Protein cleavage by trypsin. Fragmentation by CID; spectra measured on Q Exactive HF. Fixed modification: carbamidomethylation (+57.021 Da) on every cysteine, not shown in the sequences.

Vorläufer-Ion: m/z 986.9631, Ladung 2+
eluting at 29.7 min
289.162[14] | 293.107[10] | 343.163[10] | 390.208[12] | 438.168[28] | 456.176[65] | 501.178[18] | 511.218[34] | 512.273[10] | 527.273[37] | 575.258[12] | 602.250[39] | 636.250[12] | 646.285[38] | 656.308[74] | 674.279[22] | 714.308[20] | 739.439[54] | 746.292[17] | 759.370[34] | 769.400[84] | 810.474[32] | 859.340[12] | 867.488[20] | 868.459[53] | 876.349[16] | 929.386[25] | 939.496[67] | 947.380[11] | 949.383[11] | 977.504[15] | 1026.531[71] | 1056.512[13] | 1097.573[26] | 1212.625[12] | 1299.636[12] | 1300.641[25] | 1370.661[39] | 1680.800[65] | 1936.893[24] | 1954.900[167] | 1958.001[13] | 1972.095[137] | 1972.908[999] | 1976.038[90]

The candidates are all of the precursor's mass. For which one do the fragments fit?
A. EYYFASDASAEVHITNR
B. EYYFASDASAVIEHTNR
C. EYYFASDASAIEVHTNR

The answer is B. Count the b and y ions that match: 14 for A, 17 for B and 15 for C.

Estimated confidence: very high
Assignments:
* 1972.908 = p
* 769.400 = y6
* 656.308 = y5
* 1026.531 = y9
* 939.496 = y8
* 1680.800 = y15
* 456.176 = b3
* 868.459 = y7
* 1370.661 = y13
* 646.285 = a5
* 527.273 = y4
* 759.370 = y14²⁺
* 438.168 = b3-H2O
* 1097.573 = y10
* 929.386 = b8-H2O
* 674.279 = b5
* 876.349 = b7
* 289.162 = y2
* 1299.636 = y12
* 390.208 = y3
* 947.380 = b8